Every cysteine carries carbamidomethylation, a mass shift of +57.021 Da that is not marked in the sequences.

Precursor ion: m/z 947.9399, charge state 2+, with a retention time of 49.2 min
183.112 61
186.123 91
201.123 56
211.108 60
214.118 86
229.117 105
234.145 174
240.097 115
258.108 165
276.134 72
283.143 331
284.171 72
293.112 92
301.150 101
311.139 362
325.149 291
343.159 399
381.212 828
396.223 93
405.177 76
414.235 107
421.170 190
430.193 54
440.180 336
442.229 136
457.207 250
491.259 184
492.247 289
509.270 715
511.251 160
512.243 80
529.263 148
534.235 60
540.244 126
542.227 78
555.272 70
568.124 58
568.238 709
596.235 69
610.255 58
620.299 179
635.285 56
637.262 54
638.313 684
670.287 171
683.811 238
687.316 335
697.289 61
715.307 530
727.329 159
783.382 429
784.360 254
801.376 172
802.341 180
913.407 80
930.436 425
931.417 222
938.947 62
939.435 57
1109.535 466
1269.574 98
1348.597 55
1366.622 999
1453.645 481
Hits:
1. EVNVSPCPTQPCELHK, 0.99
Calculated mass: 1893.8713 Da | Matched intensity: 40% | Bond coverage: 8 of 15 | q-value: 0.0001 | Source protein: NPC intracellular cholesterol transporter 2 (NPC2, J9T0K1) | Residues: 36-51 | Observed mass: 1893.865 Da
Explained peaks:
183.112 61 none
186.123 91 none
201.123 56 a2
211.108 60 b2-H2O
214.118 86 none
229.117 105 b2
234.145 174 none
240.097 115 none
258.108 165 none
276.134 72 none
283.143 331 none
284.171 72 y2
293.112 92 none
301.150 101 int(NVS)
311.139 362 none
325.149 291 b3-H2O
343.159 399 b3
381.212 828 none
396.223 93 none
405.177 76 none
414.235 107 a4
421.170 190 none
430.193 54 none
440.180 336 none
442.229 136 b4
457.207 250 none
491.259 184 none
492.247 289 none
509.270 715 y4-NH3
511.251 160 b5-H2O
512.243 80 none
529.263 148 b5
534.235 60 none
540.244 126 none
542.227 78 none
555.272 70 y9++
568.124 58 none
568.238 709 none
596.235 69 none
610.255 58 none
620.299 179 none
635.285 56 y10++
637.262 54 none
638.313 684 none
670.287 171 none
683.811 238 y11++
687.316 335 none
697.289 61 none
715.307 530 none
727.329 159 y12++
783.382 429 y6
784.360 254 none
801.376 172 none
802.341 180 none
913.407 80 none
930.436 425 none
931.417 222 none
938.947 62 precursor-H2O++
939.435 57 precursor-NH3++
1109.535 466 y9
1269.574 98 y10
1348.597 55 y11-H2O
1366.622 999 y11
1453.645 481 y12

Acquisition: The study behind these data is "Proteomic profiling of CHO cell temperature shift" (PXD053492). Sample origin: Cricetulus griseus. Proteolytic enzyme: trypsin. Measured on Orbitrap Eclipse (HCD).